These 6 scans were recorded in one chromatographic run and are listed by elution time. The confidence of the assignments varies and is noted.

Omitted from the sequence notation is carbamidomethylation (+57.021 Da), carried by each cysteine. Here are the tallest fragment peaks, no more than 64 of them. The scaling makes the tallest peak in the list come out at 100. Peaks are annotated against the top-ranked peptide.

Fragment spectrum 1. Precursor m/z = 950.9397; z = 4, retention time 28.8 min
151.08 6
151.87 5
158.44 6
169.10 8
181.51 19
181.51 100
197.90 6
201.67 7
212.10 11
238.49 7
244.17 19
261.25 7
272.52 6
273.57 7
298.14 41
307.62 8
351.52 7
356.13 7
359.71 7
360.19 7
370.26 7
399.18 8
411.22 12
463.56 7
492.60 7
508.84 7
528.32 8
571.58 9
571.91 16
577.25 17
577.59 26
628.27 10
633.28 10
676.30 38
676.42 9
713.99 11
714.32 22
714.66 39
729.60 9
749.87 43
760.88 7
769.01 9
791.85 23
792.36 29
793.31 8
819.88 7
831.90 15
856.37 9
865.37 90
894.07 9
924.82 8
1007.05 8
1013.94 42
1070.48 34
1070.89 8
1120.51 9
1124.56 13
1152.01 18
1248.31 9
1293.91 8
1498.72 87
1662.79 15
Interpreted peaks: y2 +PK = 244.17 | y9 = 1124.56 | y12 +PNY = 1498.72 | y12++ = 749.87 | b3 +NHF = 399.18 | b14++ = 791.85 | b15++ +M[Oxidation] = 865.37 | b15+++ = 577.25 | b17+++ +PA = 633.28 | b18++ +E = 1013.94 | b18+++ = 676.30 | b19++ +L = 1070.48 | b19+++ = 713.99 | b20++ +Y = 1152.01 | b15-H2O++ = 856.37 | int PA = 169.10 | int PN = 212.10 | int PAE = 298.14 | int PAEL = 411.22 | b15+++ isotope = 577.59 | b19+++ isotope = 714.32 | b19+++ 2nd isotope = 714.66 | b14++ isotope = 792.36
Likeliest peptide: NHFPAHYQGISDTNM[Oxidation]PAELYPNYCTIEYTLPK
Chance of being right: 0.90
Mods: oxidation on M15 | Chemical formula: C171H246N42O53S2

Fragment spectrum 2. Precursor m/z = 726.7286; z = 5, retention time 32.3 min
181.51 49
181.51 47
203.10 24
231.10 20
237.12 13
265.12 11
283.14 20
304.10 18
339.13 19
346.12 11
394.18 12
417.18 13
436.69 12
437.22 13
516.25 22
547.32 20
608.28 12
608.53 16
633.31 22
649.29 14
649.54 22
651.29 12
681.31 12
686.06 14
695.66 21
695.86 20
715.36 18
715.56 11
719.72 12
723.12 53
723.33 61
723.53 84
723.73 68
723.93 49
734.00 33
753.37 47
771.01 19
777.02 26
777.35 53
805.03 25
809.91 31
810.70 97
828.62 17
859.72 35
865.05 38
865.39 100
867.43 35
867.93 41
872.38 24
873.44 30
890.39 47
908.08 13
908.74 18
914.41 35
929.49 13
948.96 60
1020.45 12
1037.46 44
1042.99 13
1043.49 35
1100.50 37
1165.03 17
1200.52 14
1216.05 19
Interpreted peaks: y5 = 547.32 | y8 +PND = 873.44 | y8++ = 437.22 | y12++ = 695.86 | y13++ +D = 753.37 | y14++ +L = 809.91 | y15++ +D = 867.43 | y16++ +Y = 948.96 | y18++ +GM = 1042.99 | y18+++ = 695.66 | y19++ +D = 1100.50 | y19+++ = 734.00 | y20++ +E = 1165.03 | y20+++ = 777.02 | y21+++ +T = 810.70 | y22+++ +Y = 865.05 | b4 = 417.18 | b5 +V = 516.25 | b9 = 890.39 | b10 +F = 1037.46 | b11 +Y = 1200.52 | b9-H2O = 872.38 | p-H2O^5 = 723.12 | p-NH3^5 = 723.33 | int TE-CO = 203.10 | int TE = 231.10 | int YT-CO = 237.12 | int YT = 265.12 | int GMD = 304.10 | int TED = 346.12 | p-NH3^5 isotope = 723.53 | p-NH3^5 2nd isotope = 723.73 | p-NH3^5 3rd isotope = 723.93 | y20+++ isotope = 777.35 | y22+++ isotope = 865.39 | y15++ isotope = 867.93
Likeliest peptide: IGMDVASSEFYTEDGMYDLDFKNQPNDGSQKK
Chance of being right: 0.90
Mods: none | Chemical formula: C156H233N39O57S2

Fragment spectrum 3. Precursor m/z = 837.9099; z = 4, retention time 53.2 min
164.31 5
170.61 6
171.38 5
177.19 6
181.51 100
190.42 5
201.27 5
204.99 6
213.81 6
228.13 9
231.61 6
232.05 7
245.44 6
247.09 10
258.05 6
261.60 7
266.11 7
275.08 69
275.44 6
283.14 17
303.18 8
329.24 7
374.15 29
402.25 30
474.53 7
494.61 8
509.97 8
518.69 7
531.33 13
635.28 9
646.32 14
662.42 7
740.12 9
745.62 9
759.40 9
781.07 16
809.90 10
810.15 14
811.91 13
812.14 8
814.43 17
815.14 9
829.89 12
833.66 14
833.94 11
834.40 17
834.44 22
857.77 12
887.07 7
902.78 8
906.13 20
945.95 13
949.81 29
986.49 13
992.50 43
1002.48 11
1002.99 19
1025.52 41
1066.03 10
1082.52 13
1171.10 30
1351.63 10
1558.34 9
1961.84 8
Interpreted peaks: y3 +GAR = 303.18 | y4 +V = 402.25 | y6 +ED = 646.32 | y7 +L = 759.40 | y12 = 1351.63 | y19++ = 1066.03 | y21++ +PL = 1171.10 | y21+++ = 781.07 | y24+++ +FEV = 906.13 | y25+++ +M = 949.81 | y26+++ +Q = 992.50 | y27+++ +V = 1025.52 | b2 +NC = 275.08 | b3 +V = 374.15 | b2-NH3 = 258.05 | a2 = 247.09 | p-NH3++++ = 833.66 | int VQ = 228.13
Likeliest peptide: NCVQMFEVPLKLSSLNHGDCFLLEDVGAR
Chance of being right: 0.90
Mods: only the fixed ones | Chemical formula: C145H230N40O45S3

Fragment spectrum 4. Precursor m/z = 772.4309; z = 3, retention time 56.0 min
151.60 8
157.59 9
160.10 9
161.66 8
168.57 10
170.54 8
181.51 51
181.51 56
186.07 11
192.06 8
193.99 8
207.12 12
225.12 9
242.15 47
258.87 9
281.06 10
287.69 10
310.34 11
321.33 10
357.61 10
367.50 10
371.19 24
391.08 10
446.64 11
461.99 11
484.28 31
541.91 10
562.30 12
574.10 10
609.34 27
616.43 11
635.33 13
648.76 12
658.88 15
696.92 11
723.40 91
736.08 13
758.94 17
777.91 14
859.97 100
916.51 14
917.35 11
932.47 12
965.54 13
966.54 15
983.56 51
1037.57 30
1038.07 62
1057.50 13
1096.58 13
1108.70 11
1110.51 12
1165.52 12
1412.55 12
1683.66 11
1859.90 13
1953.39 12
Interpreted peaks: y9 = 965.54 | y10 +M = 1096.58 | y16++ = 859.97 | y17++ +L = 916.51 | y19++ +EL = 1037.57 | b2 +IQ = 242.15 | b3 +E = 371.19 | b4 +L = 484.28 | b2-NH3 = 225.12 | y9 isotope = 966.54 | y19++ isotope = 1038.07
Likeliest peptide: IQELLPGILNQMGPDSLVHLK
Chance of being right: 0.90
Mods: none | Chemical formula: C104H175N27O30S

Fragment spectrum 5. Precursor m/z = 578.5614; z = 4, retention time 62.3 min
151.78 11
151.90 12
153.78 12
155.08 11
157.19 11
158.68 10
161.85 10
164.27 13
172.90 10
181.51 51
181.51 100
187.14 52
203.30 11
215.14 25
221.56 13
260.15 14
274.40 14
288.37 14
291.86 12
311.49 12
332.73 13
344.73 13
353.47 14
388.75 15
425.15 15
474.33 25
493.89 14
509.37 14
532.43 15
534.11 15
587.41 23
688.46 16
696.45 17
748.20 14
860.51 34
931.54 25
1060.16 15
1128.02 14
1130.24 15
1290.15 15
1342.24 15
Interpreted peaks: y4 = 474.33 | y5 +L = 587.41 | y6 +T = 688.46 | y6++ = 344.73 | y8 +GD = 860.51 | y9 +A = 931.54 | b2 +TL = 215.14 | a2 = 187.14
Likeliest peptide: TLFSGAACLLGTTSAGDTLLTIK
Chance of being right: 0.90
Mods: only the fixed ones | Chemical formula: C101H171N25O34S

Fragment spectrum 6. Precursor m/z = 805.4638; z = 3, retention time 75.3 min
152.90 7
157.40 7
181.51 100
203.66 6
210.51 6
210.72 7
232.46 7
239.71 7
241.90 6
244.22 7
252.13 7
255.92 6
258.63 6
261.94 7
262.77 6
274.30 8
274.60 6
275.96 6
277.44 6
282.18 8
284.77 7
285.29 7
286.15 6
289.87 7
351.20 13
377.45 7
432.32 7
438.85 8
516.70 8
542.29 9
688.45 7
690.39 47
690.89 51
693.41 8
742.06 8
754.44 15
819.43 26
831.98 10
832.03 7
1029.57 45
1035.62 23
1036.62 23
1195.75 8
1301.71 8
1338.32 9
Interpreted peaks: y7 = 819.43 | y9 +PL = 1029.57 | y13++ = 690.39 | b7 = 542.29 | b9 +VI = 754.44 | b12 +PAL = 1035.62 | int PPG = 252.13 | int IPA = 282.18 | int PPGV = 351.20 | y13++ isotope = 690.89 | b12 isotope = 1036.62
Likeliest peptide: GGGVVTAVIPALPPGVPLPAFDLTR
Chance of being right: 0.60

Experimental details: Source species: Chlamydomonas reinhardtii. Conditions of this sample: strain: CC-4422 (dhc1b-3, mt+); genotype: dhc1b-3 temperature-sensitive dynein-2 heavy chain mutant; material: cilia; treatment: 34 °C for 10 hours, in situ DSSO cross-linking; medium: Tris-acetate-phosphate (TAP); extract: DSSO cross-linked peptides, size exclusion chromatography fraction; fraction: SEC A4. The digestion used trypsin. Data acquired on Orbitrap Eclipse.